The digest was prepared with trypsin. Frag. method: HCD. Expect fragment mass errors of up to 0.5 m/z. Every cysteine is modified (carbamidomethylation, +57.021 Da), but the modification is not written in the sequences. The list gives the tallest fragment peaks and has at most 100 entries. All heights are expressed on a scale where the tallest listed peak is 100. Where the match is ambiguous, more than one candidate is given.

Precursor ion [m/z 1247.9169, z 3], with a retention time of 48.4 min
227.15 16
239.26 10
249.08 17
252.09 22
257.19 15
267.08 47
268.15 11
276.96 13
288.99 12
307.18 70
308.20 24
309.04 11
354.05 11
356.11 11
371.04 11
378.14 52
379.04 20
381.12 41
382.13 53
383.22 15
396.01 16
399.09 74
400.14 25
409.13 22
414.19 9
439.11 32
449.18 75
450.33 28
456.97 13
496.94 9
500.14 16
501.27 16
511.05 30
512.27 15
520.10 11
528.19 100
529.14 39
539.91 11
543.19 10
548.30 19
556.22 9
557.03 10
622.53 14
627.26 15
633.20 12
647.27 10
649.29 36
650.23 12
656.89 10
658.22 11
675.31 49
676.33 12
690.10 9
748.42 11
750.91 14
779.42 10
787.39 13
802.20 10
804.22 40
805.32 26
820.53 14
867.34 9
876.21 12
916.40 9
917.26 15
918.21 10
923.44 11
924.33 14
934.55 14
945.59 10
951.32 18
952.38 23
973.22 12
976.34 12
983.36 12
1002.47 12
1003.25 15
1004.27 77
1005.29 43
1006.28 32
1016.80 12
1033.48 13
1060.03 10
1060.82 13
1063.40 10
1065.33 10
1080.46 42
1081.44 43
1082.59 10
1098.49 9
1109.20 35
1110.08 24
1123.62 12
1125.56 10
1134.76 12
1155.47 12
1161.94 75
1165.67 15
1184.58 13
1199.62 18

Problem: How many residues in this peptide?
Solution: The peptide is 33 residues long.

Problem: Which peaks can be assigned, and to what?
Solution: 307.18 (y2 +CK); 378.14 (y3 +A); 449.18 (y4 +A); 548.30 (y5 +V); 649.29 (y6 +T); 1004.27 (y9 +PEE); 399.09 (b3 +FNH); 528.19 (b4 +E); 675.31 (b5 +F); 804.22 (b6 +E); 951.32 (b7 +F); 381.12 (b3-H2O); 382.13 (b3-NH3); 658.22 (b5-NH3); 1063.40 (b8-NH3); 1080.46 (b8 or y20^2+); 383.22 (b3-NH3 iso1); 400.14 (b3 iso1); 450.33 (y4 iso1); 529.14 (b4 iso1); 650.23 (y6 iso1); 676.33 (b5 iso1); 805.32 (b6 iso1); 1005.29 (y9 iso1)

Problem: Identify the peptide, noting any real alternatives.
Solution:
1. FNHEFEFEYGLIGGAAIDEHHNPLPEETVAACK (99%)

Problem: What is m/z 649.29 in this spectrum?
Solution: That's y6 at m/z 649.29, in other words the last 6 residues (TVAACK), charge 1+.